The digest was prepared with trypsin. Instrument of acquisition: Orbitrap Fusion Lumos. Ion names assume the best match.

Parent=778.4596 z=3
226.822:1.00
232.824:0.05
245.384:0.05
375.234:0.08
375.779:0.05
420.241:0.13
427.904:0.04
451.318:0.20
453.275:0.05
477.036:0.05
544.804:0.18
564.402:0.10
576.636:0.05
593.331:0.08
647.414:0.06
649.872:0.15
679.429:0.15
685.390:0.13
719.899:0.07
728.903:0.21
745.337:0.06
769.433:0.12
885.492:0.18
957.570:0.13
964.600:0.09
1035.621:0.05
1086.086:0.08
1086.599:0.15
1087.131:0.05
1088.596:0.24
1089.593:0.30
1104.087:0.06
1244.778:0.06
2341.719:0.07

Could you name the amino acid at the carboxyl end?
Lysine (K)

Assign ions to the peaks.
451.318 [y1]; 564.402 [y2]; 679.429 [y3]; 964.600 [y6]; 957.570 [y15^2]; 420.241 [b1]; 1088.596 [b7]; 544.804 [b7^2]; 593.331 [b8^2]; 649.872 [b9^2]; 685.390 [b10^2]; 728.903 [b11^2]; 885.492 [b14^2]; 719.899 [b11-18^2]; 769.433 [b12-18^2]; 1089.593 [b7+i]

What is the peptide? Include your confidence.
[+304.2071]-N[+0.9840]NRGELVPIASVVDIK[+304.2071] (prob. 99%)

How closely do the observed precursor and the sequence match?
That is an error of -1.8 ppm, since the calculated m/z is 778.4610.